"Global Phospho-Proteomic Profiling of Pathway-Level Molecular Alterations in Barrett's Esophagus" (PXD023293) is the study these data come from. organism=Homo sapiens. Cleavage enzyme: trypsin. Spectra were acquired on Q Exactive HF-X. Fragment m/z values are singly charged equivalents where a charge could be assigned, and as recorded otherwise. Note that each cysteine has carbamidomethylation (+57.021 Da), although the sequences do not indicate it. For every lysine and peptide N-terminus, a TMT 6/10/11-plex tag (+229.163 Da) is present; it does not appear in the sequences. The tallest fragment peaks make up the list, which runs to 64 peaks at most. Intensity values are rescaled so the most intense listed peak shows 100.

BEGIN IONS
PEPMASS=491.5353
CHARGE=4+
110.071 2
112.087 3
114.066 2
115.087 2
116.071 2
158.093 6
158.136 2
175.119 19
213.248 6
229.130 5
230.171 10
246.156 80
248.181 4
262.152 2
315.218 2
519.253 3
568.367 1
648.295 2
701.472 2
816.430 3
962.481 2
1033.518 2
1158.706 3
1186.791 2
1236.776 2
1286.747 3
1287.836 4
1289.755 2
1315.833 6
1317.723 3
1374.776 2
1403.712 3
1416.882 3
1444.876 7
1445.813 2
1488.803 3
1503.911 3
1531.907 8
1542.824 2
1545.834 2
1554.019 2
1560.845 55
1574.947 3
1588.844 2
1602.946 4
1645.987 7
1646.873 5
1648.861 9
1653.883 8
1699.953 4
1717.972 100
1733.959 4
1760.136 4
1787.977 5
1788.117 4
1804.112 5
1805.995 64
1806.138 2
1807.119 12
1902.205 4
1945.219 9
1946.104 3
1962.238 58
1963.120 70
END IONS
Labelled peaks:
* 175.12 = y1 +R
* 246.16 = y2 +A
* 519.25 = y5 +SAD
* 648.30 = y6 +E
* 701.47 = b2 +NK
* 1186.79 = b4 +KQ
* 1315.83 = b5 +E
* 1444.88 = b6 +E
* 1531.91 = b7 +S
* 1602.95 = b8 +A
* 1717.97 = b9 +D
* 158.09 = y1-NH3
* 229.13 = y2-NH3
* 1699.95 = b9-H2O
* 1287.84 = a5
* 1416.88 = a6
* 1503.91 = a7
* 1574.95 = a8
* 1963.12 = precursor
* 112.09 = imm R-NH3
* 230.17 = cleaved tag
Best hit: NKKQEESADAR
Confidence: high
Formula: C74[13C]12H146N21[15N]3O27
Calculated monoisotopic mass: 1962.1103 Da
Precursor error: +0.9 ppm
Share of listed intensity explained: 52%
Bonds covered: 8 of 10
Protein match: Protein flightless-1 homolog (FLII, Q13045)
Residues: 457-467
Protein's organism: Homo sapiens
Order taken from the database: N1-K2, K3-Q4